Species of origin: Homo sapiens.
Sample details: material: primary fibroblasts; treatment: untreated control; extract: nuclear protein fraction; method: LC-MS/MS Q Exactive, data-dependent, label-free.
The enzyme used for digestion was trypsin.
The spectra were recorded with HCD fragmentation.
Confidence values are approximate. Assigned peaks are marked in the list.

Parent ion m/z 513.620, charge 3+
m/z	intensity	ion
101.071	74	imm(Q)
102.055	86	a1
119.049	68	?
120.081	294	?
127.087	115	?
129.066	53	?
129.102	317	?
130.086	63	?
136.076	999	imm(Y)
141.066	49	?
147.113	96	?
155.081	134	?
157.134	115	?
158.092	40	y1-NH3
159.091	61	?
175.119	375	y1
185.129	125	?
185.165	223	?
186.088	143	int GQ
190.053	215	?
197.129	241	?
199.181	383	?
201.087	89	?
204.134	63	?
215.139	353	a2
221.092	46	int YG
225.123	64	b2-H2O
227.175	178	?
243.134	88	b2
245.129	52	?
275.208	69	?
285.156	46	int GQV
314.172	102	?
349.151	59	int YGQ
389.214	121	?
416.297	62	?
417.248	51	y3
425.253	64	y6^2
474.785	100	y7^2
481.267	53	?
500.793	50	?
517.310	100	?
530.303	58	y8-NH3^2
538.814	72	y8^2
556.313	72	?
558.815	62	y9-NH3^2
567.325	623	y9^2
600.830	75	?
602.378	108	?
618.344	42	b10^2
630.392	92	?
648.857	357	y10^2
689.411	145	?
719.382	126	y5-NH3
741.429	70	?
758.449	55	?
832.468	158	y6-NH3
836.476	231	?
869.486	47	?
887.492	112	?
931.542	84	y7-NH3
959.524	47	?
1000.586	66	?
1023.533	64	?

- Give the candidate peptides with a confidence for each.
  #1 ELYGQVLYRLER | 0.90

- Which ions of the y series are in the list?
  y1, y3, y6, y7, y8, y9 and y10.

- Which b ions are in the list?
  b2 and b10.

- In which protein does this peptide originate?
  Signal recognition particle subunit SRP72 (SRP72, O76094), residues 113 to 124.

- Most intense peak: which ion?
  Assignment for m/z 136.076: imm(Y), i.e. the immonium ion of tyrosine.